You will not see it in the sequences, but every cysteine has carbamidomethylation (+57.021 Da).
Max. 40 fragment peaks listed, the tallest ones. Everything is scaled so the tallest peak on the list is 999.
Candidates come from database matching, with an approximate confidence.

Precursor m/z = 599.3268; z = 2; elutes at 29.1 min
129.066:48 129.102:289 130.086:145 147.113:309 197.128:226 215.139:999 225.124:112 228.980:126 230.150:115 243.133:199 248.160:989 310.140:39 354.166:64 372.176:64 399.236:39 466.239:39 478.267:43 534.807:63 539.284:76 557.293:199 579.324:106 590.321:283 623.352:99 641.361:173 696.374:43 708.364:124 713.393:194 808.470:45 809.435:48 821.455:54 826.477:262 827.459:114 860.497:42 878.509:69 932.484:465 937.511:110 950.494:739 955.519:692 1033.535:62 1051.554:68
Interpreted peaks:
147.11: y(1)
248.16: y(2)
557.29: y(5)
713.39: y(6)
826.48: y(7)
955.52: y(8)
478.27: y(8)++
534.81: y(9)++
243.13: b(2)
372.18: b(3)
641.36: b(5)
950.49: b(8)
129.10: y(1)-H2O
130.09: y(1)-NH3
230.15: y(2)-H2O
539.28: y(5)-H2O
696.37: y(6)-NH3
808.47: y(7)-H2O
937.51: y(8)-H2O
225.12: b(2)-H2O
354.17: b(3)-H2O
623.35: b(5)-H2O
932.48: b(8)-H2O
1033.54: b(9)-H2O
215.14: a(2)
590.32: parent-H2O++
310.14: internal-PPD
399.24: internal-EIR
466.24: internal-RPPD
Likeliest peptide: EIEIRPPDTK
ID confidence: firm
Formula: C52H88N14O18; Precursor error: -0.9 ppm; Share of listed intensity explained: 87%; Cleavages seen: 7 of 9; Measured neutral mass: 1196.639 Da

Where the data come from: Sample conditions: organism: Metallosphaera javensis; material: whole cells; treatment: none (host monoculture). Proteolytic enzyme: trypsin. Tandem mass spectra were obtained on Orbitrap Exploris 480 by means of HCD fragmentation.